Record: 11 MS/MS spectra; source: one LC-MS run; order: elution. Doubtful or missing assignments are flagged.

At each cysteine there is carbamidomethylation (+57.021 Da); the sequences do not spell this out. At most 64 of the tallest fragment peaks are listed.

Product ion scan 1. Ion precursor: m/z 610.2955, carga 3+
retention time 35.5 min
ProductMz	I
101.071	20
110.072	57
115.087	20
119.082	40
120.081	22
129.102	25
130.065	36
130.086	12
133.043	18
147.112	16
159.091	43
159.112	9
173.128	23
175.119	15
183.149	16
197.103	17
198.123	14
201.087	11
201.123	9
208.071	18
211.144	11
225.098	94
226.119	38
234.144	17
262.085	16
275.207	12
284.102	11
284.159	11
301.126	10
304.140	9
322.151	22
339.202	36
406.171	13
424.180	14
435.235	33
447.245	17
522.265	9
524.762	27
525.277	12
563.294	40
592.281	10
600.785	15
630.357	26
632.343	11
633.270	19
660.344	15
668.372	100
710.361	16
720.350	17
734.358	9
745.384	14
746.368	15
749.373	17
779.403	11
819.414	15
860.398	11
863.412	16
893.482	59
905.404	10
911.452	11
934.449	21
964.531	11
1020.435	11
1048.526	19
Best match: KWFAKEEEFPSSESK (prob. 0.35)
Assignments:
- imm F, 120.081
- y1-H2O, 129.102
- y1-NH3, 130.086
- y1, 147.112
- imm W, 159.091
- y2, 234.144
- b8²⁺, 524.762
- b8, 1048.526

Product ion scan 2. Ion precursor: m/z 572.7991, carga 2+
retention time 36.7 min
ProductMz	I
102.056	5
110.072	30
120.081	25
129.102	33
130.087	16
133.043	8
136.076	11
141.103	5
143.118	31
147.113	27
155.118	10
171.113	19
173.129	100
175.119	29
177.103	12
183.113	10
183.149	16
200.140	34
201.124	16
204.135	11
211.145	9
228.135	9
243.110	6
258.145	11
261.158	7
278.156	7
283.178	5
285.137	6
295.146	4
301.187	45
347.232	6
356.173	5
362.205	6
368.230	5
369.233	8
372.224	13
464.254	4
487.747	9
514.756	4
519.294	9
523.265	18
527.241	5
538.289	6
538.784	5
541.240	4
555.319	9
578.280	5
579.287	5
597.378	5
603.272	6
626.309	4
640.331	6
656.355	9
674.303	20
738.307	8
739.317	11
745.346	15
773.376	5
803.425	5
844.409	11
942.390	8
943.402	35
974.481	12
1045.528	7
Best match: VAGNFHFAPGK (prob. 0.99)
Molecular formula: C54H77N15O13
Error: +1.0 ppm
Share of listed intensity explained: 48%
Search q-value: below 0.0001
Taxon: Homo sapiens
Assignments:
- imm H, 110.072
- imm F, 120.081
- y1-H2O, 129.102
- y1-NH3, 130.087
- a2, 143.118
- y1, 147.113
- b2, 171.113
- a3, 200.140
- y2, 204.135
- b3, 228.135
- internal AGN, 243.110
- y3-H2O, 283.178
- internal FH, 285.137
- y3, 301.187
- internal HFA, 356.173
- y4, 372.224
- y9²⁺, 487.747
- y10-NH3²⁺, 514.756
- y5, 519.294
- y10²⁺, 523.265
- b6, 626.309
- y6, 656.355
- b7, 773.376
- y7, 803.425
- b8, 844.409
- y9, 974.481
- y10, 1045.528
Apparently also in the isolation window: SLGFCDTTNK (2+), giving b2 201.124, b3 258.145, y2 261.158, y3 362.205, y5 578.280, y6 738.307

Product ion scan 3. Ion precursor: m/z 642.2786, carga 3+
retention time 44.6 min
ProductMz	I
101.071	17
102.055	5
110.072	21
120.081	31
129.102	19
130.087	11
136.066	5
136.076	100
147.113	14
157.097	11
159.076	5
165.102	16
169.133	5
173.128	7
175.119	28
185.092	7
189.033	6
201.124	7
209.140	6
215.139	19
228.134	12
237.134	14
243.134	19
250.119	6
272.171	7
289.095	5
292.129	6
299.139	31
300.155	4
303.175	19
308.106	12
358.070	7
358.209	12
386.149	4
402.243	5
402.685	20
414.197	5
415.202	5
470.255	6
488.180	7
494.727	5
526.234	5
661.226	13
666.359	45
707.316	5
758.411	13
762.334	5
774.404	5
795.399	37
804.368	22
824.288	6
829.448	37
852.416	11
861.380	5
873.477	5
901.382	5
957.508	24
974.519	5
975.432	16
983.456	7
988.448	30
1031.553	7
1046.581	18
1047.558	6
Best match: CQEENYLPSPCQSGQK (prob. 0.90)
Molecular formula: C78H121N23O30S2
Error: +2.5 ppm
Share of listed intensity explained: 31%
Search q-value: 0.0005
Assignments:
- imm Q, 101.071
- imm E, 102.055
- y1-H2O, 129.102
- y1-NH3, 130.087
- imm Y, 136.076
- y1, 147.113
- b2, 289.095
- internal PCQ, 386.149
- y7²⁺, 402.685
- y9²⁺, 494.727
- b5, 661.226
- y6, 707.316
- y7, 804.368
- b6, 824.288
- y9, 988.448
Apparently also in the isolation window: YYQADQLVQR (2+), giving y1 175.119, y2 303.175, y3 402.243, y6 758.411, y7 829.448, y8 957.508

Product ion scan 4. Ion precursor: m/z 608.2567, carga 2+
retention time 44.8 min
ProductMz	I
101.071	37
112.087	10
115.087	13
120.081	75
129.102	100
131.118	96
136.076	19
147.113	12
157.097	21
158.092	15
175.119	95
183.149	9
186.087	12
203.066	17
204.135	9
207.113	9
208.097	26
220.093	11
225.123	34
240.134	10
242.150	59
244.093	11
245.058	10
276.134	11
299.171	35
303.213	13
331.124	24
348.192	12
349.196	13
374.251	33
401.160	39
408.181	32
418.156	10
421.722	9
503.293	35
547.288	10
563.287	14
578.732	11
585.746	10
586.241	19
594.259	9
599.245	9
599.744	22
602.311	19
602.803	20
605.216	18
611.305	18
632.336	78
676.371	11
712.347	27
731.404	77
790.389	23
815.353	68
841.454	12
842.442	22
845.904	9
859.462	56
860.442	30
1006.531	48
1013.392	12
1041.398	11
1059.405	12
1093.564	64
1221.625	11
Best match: no peptide assigned
Some peaks fit a peptide that may have been co-isolated: LQGVSDQSFQVEEAKR (3+), giving y1 175.119, b2 242.150, b3 299.171, y2 303.213, y3 374.251, y4 503.293, y5 632.336, y6 731.404, y7 859.462, y8 1006.531, y9 1093.564, y10 1221.625

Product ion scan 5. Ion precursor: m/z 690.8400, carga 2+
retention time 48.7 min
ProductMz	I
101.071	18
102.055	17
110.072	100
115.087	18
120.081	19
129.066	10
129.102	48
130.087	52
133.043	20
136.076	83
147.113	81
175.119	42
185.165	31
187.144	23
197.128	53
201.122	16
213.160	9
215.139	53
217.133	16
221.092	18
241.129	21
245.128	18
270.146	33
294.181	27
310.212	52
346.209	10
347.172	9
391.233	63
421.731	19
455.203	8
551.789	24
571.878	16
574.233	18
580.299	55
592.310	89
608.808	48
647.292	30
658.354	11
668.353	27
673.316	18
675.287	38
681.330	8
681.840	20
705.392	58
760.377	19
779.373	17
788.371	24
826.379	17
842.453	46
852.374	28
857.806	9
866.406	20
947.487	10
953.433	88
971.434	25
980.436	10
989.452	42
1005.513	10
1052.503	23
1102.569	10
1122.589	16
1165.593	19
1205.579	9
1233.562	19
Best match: STVLQSELESCK (prob. 0.50)
Assignments:
- imm Q, 101.071
- imm E, 102.055
- y1-H2O, 129.102
- y1-NH3, 130.087
- imm C(cam), 133.043
- y1, 147.113
- b3-H2O, 270.146
- precursor-H2O²⁺, 681.840
- y7, 852.374
- y8, 980.436

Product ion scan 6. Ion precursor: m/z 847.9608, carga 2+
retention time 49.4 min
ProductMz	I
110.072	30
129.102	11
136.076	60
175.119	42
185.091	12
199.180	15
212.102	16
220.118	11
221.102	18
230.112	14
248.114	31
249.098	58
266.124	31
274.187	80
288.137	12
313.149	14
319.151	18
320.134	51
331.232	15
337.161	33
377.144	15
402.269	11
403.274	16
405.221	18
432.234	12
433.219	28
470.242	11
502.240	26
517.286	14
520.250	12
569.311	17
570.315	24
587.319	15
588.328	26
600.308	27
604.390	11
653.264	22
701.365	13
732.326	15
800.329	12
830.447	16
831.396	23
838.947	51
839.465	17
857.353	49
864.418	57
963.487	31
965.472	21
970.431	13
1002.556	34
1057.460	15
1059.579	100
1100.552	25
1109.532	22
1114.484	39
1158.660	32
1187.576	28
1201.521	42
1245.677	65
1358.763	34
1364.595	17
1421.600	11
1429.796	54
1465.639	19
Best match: QHALSVGPQTTTLSVR (prob. 0.99)
Molecular formula: C72H123N23O24
Error: -2.4 ppm
Share of listed intensity explained: 43%
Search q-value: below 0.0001
Taxon: Homo sapiens
Assignments:
- imm H, 110.072
- y1, 175.119
- internal QT-H2O, 212.102
- internal QT, 230.112
- b2-H2O, 248.114
- b2-NH3, 249.098
- b2, 266.124
- y2, 274.187
- b3-H2O, 319.151
- b3-NH3, 320.134
- b3, 337.161
- b4-H2O, 432.234
- b4-NH3, 433.219
- b5-NH3, 520.250
- y9, 1002.556
- y10, 1059.579
- y12, 1245.677
- y13, 1358.763
- y14, 1429.796

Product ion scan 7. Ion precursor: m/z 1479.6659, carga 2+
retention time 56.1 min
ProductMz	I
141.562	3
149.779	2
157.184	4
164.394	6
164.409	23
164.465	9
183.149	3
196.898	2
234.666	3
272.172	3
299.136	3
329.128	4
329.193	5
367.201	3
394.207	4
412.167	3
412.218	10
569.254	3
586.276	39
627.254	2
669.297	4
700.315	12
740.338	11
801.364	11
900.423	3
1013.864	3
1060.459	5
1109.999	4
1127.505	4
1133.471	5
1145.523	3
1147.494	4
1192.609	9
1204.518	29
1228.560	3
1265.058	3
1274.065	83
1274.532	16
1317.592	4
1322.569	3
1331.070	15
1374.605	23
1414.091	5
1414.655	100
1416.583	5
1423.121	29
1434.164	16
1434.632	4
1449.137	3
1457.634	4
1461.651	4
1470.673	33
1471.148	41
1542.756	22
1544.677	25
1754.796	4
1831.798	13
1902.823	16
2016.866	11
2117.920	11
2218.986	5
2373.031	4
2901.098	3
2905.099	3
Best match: LPSNPCATTNACEKPIGSCVTNPCGPR (prob. 0.99)
Molecular formula: C119H196N38O42S4
Error: -2.7 ppm
Share of listed intensity explained: 80%
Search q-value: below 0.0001
Taxon: Homo sapiens
Assignments:
- a2, 183.149
- y2, 272.172
- internal PSN, 299.136
- internal PCA, 329.128
- y3, 329.193
- b4-H2O, 394.207
- b4, 412.218
- y5-NH3, 569.254
- y5, 586.276
- internal PSNPCA, 627.254
- b6, 669.297
- y6, 700.315
- b7, 740.338
- y7, 801.364
- y8, 900.423
- y9, 1060.459
- y20²⁺, 1109.999
- b11, 1127.505
- y21²⁺, 1145.523
- y10, 1147.494
- y11, 1204.518
- y23-H2O²⁺, 1265.058
- y23²⁺, 1274.065
- y12, 1317.592
- y24-NH3²⁺, 1322.569
- y24²⁺, 1331.070
- y25²⁺, 1374.605
- y13, 1414.655
- b13, 1416.583
- y26²⁺, 1423.121
- precursor-H2O²⁺, 1470.673
- precursor-NH3²⁺, 1471.148
- y14, 1542.756
- b14, 1544.677
- b16, 1754.796
- y16, 1831.798
- y18, 2016.866
- y19, 2117.920
- y20, 2218.986
- b22, 2373.031

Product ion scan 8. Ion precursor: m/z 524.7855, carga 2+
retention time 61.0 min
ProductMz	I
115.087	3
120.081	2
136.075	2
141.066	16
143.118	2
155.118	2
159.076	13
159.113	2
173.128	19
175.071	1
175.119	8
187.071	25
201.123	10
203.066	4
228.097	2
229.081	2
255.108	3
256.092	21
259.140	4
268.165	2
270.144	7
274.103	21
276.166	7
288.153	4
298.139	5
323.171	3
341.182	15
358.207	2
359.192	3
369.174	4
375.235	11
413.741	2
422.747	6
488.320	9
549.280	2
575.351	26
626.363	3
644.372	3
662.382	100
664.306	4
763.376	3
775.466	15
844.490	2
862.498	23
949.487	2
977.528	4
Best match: ADSLSSLVTR (prob. 0.99)
Molecular formula: C43H77N13O17
Error: +0.4 ppm
Share of listed intensity explained: 82%
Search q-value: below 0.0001
Taxon: Homo sapiens
Assignments:
- a2, 159.076
- internal SL-CO, 173.128
- internal SS, 175.071
- y1, 175.119
- b2, 187.071
- internal SL, 201.123
- internal DS, 203.066
- b3-H2O, 256.092
- y2-NH3, 259.140
- internal SLS-H2O, 270.144
- b3, 274.103
- y2, 276.166
- internal SLS, 288.153
- y3-NH3, 358.207
- b4-H2O, 369.174
- y3, 375.235
- y8-H2O²⁺, 422.747
- y4, 488.320
- y5, 575.351
- y6-H2O, 644.372
- y6, 662.382
- y7, 775.466
- y8-H2O, 844.490
- y8, 862.498
- y9, 977.528

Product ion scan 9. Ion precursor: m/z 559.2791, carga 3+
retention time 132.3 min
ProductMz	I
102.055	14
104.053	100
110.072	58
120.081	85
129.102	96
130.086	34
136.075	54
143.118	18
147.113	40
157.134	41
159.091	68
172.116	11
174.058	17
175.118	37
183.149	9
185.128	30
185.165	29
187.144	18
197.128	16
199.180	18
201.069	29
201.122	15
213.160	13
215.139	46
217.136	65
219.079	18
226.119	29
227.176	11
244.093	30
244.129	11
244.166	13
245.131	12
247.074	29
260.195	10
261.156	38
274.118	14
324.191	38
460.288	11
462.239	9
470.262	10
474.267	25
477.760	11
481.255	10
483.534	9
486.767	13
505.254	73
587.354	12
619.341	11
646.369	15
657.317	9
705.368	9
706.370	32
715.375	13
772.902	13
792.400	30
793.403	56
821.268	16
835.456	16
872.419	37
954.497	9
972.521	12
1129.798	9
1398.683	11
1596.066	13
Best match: MDWGTLHTFIGGVNK (prob. 0.99)
Molecular formula: C76H114N20O21S
Error: -2.0 ppm
Share of listed intensity explained: 43%
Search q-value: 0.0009
Taxon: Homo sapiens
Assignments:
- imm M, 104.053
- imm H, 110.072
- imm F, 120.081
- y1-H2O, 129.102
- y1-NH3, 130.086
- y1, 147.113
- imm W, 159.091
- a2, 219.079
- y2-NH3, 244.129
- b2, 247.074
- y2, 261.156
- y5, 474.267
- y9-H2O²⁺, 477.760
- y9²⁺, 486.767
- y6, 587.354
- y13-H2O²⁺, 706.370
- y13²⁺, 715.375
- y14²⁺, 772.902
- y8, 835.456
- y9-H2O, 954.497
- y9, 972.521

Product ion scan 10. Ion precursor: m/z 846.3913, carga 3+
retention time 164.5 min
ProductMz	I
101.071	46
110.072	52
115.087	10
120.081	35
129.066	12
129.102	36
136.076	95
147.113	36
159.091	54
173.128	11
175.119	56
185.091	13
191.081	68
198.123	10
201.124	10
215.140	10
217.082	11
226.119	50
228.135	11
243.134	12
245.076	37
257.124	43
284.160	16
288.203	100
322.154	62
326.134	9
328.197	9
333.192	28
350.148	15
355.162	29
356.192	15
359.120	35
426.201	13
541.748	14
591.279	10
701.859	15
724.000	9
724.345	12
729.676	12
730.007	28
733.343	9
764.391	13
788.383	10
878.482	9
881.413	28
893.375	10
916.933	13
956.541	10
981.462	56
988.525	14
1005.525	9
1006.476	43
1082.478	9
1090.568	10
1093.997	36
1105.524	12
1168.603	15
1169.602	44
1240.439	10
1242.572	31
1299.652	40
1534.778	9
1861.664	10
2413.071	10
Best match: unknown

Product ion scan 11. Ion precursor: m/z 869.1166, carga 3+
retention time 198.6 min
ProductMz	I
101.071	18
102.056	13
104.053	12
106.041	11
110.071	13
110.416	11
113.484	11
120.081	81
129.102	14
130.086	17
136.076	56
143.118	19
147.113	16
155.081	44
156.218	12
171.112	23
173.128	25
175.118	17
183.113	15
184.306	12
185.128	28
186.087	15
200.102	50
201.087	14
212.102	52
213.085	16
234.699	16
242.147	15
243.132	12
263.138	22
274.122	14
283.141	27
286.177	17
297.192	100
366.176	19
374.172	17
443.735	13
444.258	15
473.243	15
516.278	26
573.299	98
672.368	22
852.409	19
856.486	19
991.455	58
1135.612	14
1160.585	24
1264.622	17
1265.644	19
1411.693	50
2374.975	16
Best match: no peptide assigned

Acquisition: The sample was sourced from Homo sapiens. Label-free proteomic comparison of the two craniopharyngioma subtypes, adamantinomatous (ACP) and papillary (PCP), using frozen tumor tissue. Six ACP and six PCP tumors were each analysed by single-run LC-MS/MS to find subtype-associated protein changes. Conditions of this sample: material: tumor tissue; clinical group: adamantinomatous craniopharyngioma. The protease used was trypsin. Precursors were fragmented using HCD; instrument: Q Exactive Plus.